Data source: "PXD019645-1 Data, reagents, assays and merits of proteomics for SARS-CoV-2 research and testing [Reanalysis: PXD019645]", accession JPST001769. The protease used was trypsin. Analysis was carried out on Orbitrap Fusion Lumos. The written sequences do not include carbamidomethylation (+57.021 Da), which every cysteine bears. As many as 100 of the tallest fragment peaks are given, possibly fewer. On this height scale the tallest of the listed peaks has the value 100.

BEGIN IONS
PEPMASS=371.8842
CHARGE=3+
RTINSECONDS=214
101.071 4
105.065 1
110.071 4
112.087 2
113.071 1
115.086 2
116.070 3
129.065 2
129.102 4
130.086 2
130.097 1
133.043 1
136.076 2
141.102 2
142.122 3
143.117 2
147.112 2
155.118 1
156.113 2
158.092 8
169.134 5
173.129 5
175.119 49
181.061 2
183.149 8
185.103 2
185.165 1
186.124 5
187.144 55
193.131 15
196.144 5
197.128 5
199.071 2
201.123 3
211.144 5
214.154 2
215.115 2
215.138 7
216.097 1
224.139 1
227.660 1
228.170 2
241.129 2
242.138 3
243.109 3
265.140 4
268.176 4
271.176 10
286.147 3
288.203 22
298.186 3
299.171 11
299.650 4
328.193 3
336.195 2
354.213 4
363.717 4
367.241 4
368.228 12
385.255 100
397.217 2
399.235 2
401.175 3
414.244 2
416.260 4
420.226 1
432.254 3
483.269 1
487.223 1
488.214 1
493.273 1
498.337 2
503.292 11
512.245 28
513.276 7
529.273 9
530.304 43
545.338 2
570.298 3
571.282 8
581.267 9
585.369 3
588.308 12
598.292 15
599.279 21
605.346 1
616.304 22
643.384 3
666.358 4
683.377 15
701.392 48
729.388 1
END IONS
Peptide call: KREDSIPLR
Match probability: 0.99
PTMs: none; Formula: C47H84N16O15; Precursor mass error: +0.5 ppm; Bonds covered: 7 of 8; Precursor neutral mass: 1112.631 Da; Residues whose order the peaks leave open: R2-E3
Explained peaks: 112.087: imm R-NH3 | 158.092: y1-NH3 | 173.129: int(SI-CO) | 175.119: y1 | 183.149: int(IP-CO) | 193.131: y3^2 | 201.123: int(SI) | 211.144: int(IP) | 265.140: b4^2 | 268.176: b2-NH3 | 271.176: y2-NH3 | 288.203: y2 | 299.650: b5-H2O^2 | 368.228: y3-NH3 | 385.255: y3 | 397.217: b3-NH3 | 401.175: int(RED) | 414.244: b3 | 493.273: y8^2 | 498.337: y4 | 512.245: b4-NH3 | 529.273: b4 | 585.369: y5 | 588.308: a5 | 598.292: b5-H2O | 599.279: b5-NH3 | 616.304: b5 | 683.377: y6-NH3 | 701.392: a6 | 729.388: b6